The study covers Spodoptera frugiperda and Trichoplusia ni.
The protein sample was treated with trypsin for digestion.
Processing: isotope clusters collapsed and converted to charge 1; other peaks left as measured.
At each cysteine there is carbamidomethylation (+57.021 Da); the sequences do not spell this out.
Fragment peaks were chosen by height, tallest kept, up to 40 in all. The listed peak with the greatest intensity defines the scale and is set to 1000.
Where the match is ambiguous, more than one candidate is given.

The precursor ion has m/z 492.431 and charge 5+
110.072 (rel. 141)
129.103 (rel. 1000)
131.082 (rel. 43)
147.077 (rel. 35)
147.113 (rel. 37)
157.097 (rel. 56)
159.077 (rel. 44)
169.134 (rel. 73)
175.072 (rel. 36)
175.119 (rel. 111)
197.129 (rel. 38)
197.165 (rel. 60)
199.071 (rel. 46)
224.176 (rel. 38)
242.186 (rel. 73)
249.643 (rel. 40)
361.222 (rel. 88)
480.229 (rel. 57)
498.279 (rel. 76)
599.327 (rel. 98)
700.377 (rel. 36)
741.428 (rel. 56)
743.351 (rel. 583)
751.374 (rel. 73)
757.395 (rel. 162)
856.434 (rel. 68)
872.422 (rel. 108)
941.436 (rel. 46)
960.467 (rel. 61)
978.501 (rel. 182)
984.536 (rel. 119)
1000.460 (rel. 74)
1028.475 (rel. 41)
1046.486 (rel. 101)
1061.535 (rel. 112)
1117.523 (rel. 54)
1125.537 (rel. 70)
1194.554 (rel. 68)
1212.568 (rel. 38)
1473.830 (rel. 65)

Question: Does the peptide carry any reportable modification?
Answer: Yes, it has oxidation on M10.

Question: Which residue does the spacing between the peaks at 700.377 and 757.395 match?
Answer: That is a gap of 57.018, so it matches glycine (G) (residue mass 57.021).

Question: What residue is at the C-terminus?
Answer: The residue is arginine (R).

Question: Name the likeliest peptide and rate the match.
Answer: KENLEHLGGM(ox)SEASSDGTTHSVR
Match confidence: 99%
Runners-up: n/a

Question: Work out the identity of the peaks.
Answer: b9 at 978.501, y7 at 757.395, imm. H at 110.072, b10-CH4SO at 1061.535, y1 at 175.119, y8 at 872.422, y10 at 1046.486, y5 at 599.327, y3 at 361.222, y4 at 498.279, b6 at 751.374, b10 at 1125.537, b11-H2O at 1194.554, y9 2+ at 480.229, y11 at 1117.523, y9-H2O at 941.436, y10-H2O at 1028.475, y4 2+ at 249.643, b11 at 1212.568, y6 at 700.377

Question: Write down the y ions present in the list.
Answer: y1, y3, y4, y5, y6, y7, y8, y9, y10 and y11.

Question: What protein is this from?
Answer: Plastin-2 (LOC118280711, A0A9R0DXQ2, Spodoptera frugiperda), residues 108 to 130; number of other genes with the same peptide: 2.